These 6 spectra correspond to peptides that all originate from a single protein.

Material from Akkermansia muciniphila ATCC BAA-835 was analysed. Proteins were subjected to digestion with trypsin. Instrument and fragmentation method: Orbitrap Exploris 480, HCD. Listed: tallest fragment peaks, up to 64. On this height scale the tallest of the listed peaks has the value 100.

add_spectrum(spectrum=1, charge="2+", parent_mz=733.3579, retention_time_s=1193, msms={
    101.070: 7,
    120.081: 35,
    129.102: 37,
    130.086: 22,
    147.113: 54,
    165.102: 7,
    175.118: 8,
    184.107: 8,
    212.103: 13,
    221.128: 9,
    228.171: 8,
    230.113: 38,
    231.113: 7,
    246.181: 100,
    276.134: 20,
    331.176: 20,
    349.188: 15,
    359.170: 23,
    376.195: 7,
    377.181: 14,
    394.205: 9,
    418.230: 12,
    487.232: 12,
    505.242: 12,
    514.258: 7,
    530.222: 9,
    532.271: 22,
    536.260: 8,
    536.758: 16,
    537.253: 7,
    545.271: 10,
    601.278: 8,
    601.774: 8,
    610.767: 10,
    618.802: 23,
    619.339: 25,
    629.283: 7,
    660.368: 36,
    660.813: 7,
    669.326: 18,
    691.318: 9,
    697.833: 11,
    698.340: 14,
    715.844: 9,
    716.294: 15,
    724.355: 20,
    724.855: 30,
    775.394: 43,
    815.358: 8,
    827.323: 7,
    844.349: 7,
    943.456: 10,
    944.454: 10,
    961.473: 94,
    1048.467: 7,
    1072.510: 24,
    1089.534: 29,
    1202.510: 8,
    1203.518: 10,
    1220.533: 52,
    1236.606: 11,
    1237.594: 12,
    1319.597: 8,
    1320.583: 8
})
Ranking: {"AGTFQWDKNGDVK": "99%"}
Annotated peaks: 101.070 -> a2; 120.081 -> imm(F); 129.102 -> y1-H2O; 130.086 -> y1-NH3; 147.113 -> y1; 212.103 -> b3-H2O; 228.171 -> y2-H2O; 230.113 -> b3; 246.181 -> y2; 276.134 -> internal FQ; 349.188 -> a4; 359.170 -> b4-H2O; 377.181 -> b4; 418.230 -> y4; 487.232 -> b5-H2O; 505.242 -> b5; 514.258 -> y5-H2O; 532.271 -> y5; 536.260 -> y9-H2O^2+; 536.758 -> y9-NH3^2+; 545.271 -> y9^2+; 601.774 -> b11-H2O^2+; 610.767 -> b11^2+; 618.802 -> y10^2+; 660.368 -> y6; 660.813 -> y11-NH3^2+; 669.326 -> y11^2+; 691.318 -> b6; 697.833 -> y12^2+; 698.340 -> y12^2+ isotope; 724.355 -> prec-H2O^2+; 724.855 -> prec-NH3^2+; 775.394 -> y7; 943.456 -> y8-H2O; 944.454 -> y8-NH3; 961.473 -> y8; 1048.467 -> b9; 1072.510 -> y9-NH3; 1089.534 -> y9; 1202.510 -> b11-H2O; 1203.518 -> b11-NH3; 1220.533 -> b11; 1236.606 -> y10; 1319.597 -> b12

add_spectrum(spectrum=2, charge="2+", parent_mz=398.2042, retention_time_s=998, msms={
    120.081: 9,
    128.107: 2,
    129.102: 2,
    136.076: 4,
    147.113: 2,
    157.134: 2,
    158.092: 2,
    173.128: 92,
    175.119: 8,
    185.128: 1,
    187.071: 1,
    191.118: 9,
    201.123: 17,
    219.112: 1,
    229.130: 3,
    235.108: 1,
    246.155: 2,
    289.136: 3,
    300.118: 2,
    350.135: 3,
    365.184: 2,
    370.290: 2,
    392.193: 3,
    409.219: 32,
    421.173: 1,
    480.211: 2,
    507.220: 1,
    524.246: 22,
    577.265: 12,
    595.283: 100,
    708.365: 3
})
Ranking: {"SLADYAR": "99%"}
Annotated peaks: 136.076 -> imm(Y); 157.134 -> internal LA-CO; 158.092 -> y1-NH3; 173.128 -> a2; 175.119 -> y1; 185.128 -> internal LA; 187.071 -> internal AD; 201.123 -> b2; 229.130 -> y2-NH3; 235.108 -> internal YA; 246.155 -> y2; 350.135 -> internal ADY; 392.193 -> y3-NH3; 409.219 -> y3; 421.173 -> internal ADYA; 507.220 -> y4-NH3; 524.246 -> y4; 595.283 -> y5; 708.365 -> y6

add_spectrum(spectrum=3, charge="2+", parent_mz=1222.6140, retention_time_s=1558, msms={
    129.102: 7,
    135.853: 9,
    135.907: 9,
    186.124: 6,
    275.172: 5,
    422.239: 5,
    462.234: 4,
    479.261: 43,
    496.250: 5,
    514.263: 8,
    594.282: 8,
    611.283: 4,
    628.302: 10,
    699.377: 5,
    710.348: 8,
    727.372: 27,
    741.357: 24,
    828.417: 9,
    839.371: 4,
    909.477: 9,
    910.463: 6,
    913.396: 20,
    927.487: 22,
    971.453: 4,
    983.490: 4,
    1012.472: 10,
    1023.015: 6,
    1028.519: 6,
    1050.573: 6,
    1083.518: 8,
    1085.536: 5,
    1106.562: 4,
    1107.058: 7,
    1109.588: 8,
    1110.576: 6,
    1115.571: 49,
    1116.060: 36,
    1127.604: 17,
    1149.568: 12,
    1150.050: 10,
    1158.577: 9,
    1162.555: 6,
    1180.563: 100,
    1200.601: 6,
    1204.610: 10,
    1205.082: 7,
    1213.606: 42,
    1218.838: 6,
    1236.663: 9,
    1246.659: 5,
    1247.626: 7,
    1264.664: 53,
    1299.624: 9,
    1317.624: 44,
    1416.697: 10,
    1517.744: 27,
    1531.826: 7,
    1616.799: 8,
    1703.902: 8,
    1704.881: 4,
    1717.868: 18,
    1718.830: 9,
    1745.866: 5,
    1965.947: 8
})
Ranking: {"VDGKNNVTVTVHPAVGDFDGFQK": "99%"}
Annotated peaks: 129.102 -> y1-H2O; 186.124 -> internal GK; 275.172 -> y2; 422.239 -> y3; 462.234 -> y4-NH3; 479.261 -> y4; 496.250 -> b5-H2O; 514.263 -> b5; 594.282 -> y5; 611.283 -> b6-NH3; 628.302 -> b6; 699.377 -> a7; 710.348 -> b7-NH3; 727.372 -> b7; 741.357 -> y6; 828.417 -> b8; 839.371 -> y7-NH3; 909.477 -> b9-H2O; 910.463 -> b9-NH3; 913.396 -> y8; 927.487 -> b9; 983.490 -> b19^2+; 1012.472 -> y9; 1023.015 -> y19^2+; 1028.519 -> b10; 1083.518 -> y10; 1085.536 -> b21^2+; 1106.562 -> y21-H2O^2+; 1107.058 -> y21-NH3^2+; 1109.588 -> b11-H2O; 1110.576 -> b11-NH3; 1115.571 -> y21^2+; 1127.604 -> b11; 1149.568 -> b22^2+; 1162.555 -> y11-H2O; 1180.563 -> y11; 1213.606 -> prec-H2O^2+; 1236.663 -> a12; 1246.659 -> b12-H2O; 1247.626 -> b12-NH3; 1264.664 -> b12; 1299.624 -> y12-H2O; 1317.624 -> y12; 1416.697 -> y13; 1517.744 -> y14; 1531.826 -> b15; 1616.799 -> y15; 1703.902 -> b17; 1717.868 -> y16; 1965.947 -> b19

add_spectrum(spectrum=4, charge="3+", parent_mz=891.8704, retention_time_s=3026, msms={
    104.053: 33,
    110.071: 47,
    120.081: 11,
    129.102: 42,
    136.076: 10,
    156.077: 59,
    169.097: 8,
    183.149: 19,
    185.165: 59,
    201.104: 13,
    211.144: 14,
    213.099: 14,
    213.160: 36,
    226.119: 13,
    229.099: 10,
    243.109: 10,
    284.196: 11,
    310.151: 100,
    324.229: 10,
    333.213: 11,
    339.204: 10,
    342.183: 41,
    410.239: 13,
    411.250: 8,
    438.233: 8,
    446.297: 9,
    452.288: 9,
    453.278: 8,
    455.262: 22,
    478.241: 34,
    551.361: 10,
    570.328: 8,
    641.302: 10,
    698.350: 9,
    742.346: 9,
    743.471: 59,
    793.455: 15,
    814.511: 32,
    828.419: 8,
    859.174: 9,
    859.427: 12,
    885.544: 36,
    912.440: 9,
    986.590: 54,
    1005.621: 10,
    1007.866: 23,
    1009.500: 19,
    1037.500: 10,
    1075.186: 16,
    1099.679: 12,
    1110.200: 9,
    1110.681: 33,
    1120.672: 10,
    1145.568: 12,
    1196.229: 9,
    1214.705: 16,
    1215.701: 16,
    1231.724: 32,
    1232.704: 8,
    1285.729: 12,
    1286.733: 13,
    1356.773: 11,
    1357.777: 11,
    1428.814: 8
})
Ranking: {"VIAGNPQLLVKLAAADITAAPTVLSVK": "99%"}
Annotated peaks: 129.102 -> y1-H2O; 185.165 -> a2; 213.160 -> b2; 243.109 -> internal AGN; 284.196 -> b3; 333.213 -> y3; 339.204 -> internal PQL; 438.233 -> b5-NH3; 446.297 -> y4; 452.288 -> internal PQLL; 455.262 -> b5; 743.471 -> y7; 793.455 -> b8; 814.511 -> y8; 885.544 -> y9; 986.590 -> y10; 1005.621 -> b10; 1099.679 -> y11; 1214.705 -> y12; 1215.701 -> y12 isotope; 1285.729 -> y13; 1286.733 -> y13 isotope; 1356.773 -> y14; 1357.777 -> y14 isotope
Further peaks fit a co-eluting peptide: MPILENMVAGDKMDPVSAAHDLLSHFTYPAPGH, charge 4, m/z 891.18; its peaks: 156.077 -> y1; 213.099 -> y2; 229.099 -> b2; 310.151 -> y3; 342.183 -> b3; 478.241 -> y5; 641.302 -> y6

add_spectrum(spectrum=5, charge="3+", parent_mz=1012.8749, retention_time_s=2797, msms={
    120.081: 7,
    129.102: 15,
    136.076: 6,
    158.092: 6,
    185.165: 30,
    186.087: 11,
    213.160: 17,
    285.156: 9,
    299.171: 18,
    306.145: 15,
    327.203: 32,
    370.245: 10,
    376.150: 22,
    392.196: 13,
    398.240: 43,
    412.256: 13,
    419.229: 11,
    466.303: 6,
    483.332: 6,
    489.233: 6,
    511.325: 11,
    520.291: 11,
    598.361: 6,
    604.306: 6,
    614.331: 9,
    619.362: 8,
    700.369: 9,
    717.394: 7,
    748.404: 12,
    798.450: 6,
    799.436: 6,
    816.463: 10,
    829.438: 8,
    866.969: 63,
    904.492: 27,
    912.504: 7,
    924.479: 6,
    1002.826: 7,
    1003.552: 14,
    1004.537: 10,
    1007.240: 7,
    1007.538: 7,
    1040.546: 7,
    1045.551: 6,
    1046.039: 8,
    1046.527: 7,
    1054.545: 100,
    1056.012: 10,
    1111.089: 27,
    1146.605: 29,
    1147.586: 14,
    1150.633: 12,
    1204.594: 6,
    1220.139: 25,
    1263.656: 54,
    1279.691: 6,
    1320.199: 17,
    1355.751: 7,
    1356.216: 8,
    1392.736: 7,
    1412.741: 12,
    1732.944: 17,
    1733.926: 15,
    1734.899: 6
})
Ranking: {"LVNALSFALPYDPKDLEFVGVEVKNMK": "99%"}
Annotated peaks: 120.081 -> imm(F); 129.102 -> y1-H2O; 136.076 -> imm(Y); 158.092 -> internal NA-CO; 185.165 -> a2; 186.087 -> internal NA; 213.160 -> b2; 285.156 -> internal VNA; 299.171 -> internal NAL; 306.145 -> internal SFA; 327.203 -> b3; 370.245 -> a4; 376.150 -> internal PYD; 392.196 -> y3; 398.240 -> b4; 419.229 -> internal ALSF; 483.332 -> a5; 489.233 -> internal LPYD; 511.325 -> b5; 520.291 -> y4; 598.361 -> b6; 619.362 -> y5; 748.404 -> y6; 798.450 -> b8-H2O; 799.436 -> b8-NH3; 816.463 -> b8; 866.969 -> y15^2+; 904.492 -> y8; 924.479 -> y16^2+; 1003.552 -> y9; 1045.551 -> y18-H2O^2+; 1046.039 -> y18-NH3^2+; 1054.545 -> y18^2+; 1111.089 -> y19^2+; 1146.605 -> y20^2+; 1150.633 -> y10; 1220.139 -> y21^2+; 1263.656 -> y22^2+; 1279.691 -> y11; 1320.199 -> y23^2+; 1412.741 -> y25^2+; 1732.944 -> y15

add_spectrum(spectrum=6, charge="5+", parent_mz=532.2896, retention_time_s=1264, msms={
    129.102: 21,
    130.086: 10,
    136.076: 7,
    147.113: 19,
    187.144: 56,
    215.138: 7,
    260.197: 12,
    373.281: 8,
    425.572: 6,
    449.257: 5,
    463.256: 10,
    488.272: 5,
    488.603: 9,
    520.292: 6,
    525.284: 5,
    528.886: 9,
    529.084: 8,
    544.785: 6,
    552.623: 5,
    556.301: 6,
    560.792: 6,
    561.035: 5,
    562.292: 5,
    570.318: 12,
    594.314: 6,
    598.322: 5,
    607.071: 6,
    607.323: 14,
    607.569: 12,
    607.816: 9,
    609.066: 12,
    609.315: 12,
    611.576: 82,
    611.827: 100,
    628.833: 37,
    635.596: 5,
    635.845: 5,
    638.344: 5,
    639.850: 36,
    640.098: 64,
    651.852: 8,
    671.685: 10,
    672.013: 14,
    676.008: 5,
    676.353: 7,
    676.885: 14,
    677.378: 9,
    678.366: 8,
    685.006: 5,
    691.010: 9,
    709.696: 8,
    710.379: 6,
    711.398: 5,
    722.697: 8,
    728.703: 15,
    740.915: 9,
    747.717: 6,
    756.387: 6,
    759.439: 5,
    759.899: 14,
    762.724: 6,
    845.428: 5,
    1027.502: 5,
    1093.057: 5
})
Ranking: {"TINRLEKFHYVPREDGGNGTLLK": "99%"}
Annotated peaks: 129.102 -> y1-H2O; 130.086 -> y1-NH3; 136.076 -> imm(Y); 147.113 -> y1; 187.144 -> y3^2+; 215.138 -> b2; 260.197 -> y2; 373.281 -> y3; 528.886 -> prec-NH3^5+; 529.084 -> prec-NH3^5+ isotope; 552.623 -> y15^3+; 570.318 -> b9^2+; 628.833 -> y12^2+; 651.852 -> b10^2+; 671.685 -> b17^3+; 678.366 -> y13^2+; 709.696 -> b18^3+; 710.379 -> b6-NH3; 728.703 -> b19^3+; 759.439 -> y8; 759.899 -> y14^2+

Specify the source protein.
Glycoside hydrolase family 31 (Amuc_1008, B2UQU9).

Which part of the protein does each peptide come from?
SLADYAR (374-380), VDGKNNVTVTVHPAVGDFDGFQK (729-751), VIAGNPQLLVKLAAADITAAPTVLSVK (817-843), TINRLEKFHYVPREDGGNGTLLK (997-1019), AGTFQWDKNGDVK (1034-1046), LVNALSFALPYDPKDLEFVGVEVKNMK (1216-1242).

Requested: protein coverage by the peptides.
A total of 120 of 1311 residues (9%).